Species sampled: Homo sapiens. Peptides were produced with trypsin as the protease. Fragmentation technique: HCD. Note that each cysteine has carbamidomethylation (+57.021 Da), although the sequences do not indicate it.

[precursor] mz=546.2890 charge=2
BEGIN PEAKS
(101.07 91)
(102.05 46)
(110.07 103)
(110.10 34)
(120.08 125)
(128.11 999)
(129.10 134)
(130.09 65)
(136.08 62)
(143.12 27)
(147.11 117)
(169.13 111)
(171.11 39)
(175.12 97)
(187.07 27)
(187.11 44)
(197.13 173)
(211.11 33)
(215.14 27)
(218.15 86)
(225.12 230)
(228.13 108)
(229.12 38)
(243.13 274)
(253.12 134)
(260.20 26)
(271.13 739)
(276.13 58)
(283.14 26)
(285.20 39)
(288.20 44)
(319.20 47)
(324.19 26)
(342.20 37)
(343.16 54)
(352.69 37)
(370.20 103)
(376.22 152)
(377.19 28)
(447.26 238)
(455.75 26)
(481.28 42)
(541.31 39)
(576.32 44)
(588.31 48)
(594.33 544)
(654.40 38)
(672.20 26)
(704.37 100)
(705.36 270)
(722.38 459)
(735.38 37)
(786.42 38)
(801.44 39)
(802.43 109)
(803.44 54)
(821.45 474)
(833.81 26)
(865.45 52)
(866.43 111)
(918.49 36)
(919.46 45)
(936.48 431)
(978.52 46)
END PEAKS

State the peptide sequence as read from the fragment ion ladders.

Precursor m/z 546.2890, charge 2+, neutral mass 1090.563 Da.

y series (read from the C-terminus; start 19.018, water plus a proton):
y1 147.11: +128.09 = K
y2 218.15: +71.04 = A
y3 319.20: +101.05 = T
y4 376.22: +57.02 = G
y5 447.26: +71.04 = A
y6 594.33: +147.07 = F
y7 722.38: +128.05 = Q
y8 821.45: +99.07 = V
y9 936.48: +115.03 = D
The whole peptide (MH+) lies 155.09 above the last y ion, matching L/I with the terminal +42.01

b series, N-terminal residue first, counted from a proton (1.007):
b(n) 271.13: +270.12 = a gap, not read here
b(n) 370.20: +99.07 = V

Calculated mass 1090.566 Da; matched peptide [+42.0106]-LDVQFAGTAK. The mass differences alone cannot distinguish L from I.

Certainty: high, 99%
What each peak is: {"101.07": "imm. Q", "120.08": "imm. F", "128.11": "a1", "129.10": "y1-H2O", "130.09": "y1-NH3", "147.11": "y1", "218.15": "y2", "228.13": "int(VQ)", "243.13": "a2", "253.12": "b2-H2O", "271.13": "b2", "276.13": "int(QF)", "319.20": "y3", "342.20": "a3", "343.16": "int(DVQ)", "352.69": "y7-H2O++", "370.20": "b3", "376.22": "y4", "447.26": "y5", "576.32": "y6-H2O", "594.33": "y6", "704.37": "y7-H2O", "705.36": "y7-NH3", "722.38": "y7", "803.44": "y8-H2O", "821.45": "y8", "936.48": "y9"}